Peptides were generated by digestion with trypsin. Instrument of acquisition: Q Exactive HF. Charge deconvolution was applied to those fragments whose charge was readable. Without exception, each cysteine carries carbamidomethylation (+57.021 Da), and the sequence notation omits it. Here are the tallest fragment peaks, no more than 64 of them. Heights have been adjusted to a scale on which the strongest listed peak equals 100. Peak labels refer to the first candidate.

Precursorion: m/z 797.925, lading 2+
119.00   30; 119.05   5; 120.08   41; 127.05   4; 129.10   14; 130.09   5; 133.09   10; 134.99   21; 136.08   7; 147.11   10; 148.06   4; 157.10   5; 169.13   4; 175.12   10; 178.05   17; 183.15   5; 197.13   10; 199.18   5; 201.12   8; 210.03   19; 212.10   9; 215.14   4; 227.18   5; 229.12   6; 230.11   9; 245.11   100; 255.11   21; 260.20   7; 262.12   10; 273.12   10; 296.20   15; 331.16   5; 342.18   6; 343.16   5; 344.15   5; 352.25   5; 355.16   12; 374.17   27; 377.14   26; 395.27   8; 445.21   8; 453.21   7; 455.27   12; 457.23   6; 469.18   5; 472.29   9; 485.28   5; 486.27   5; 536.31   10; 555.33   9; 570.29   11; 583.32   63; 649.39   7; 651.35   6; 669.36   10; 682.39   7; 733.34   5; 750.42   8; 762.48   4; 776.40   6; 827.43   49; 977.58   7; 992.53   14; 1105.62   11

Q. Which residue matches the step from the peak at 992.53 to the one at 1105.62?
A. Gap 113.09: leucine or isoleucine (L/I), residue mass 113.08.

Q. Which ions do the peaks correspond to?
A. {"y1": 147.11, "y2": 260.20, "y4": 536.31, "y5": 649.39, "y6": 762.48, "y8": 992.53, "y9": 1105.62, "b2": 262.12, "b3": 377.14, "y1-H2O": 129.10, "y1-NH3": 130.09, "immonium F": 120.08}

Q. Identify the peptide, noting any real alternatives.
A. FNDLLDDILFEIK
How sure: 99%

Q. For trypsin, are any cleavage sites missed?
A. Zero missed sites.

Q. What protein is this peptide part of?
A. Protein SPA2 (SPA2, P23201, Saccharomyces cerevisiae), residues 106 to 118.

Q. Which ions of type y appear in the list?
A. y1, y2, y4, y5, y6, y8 and y9.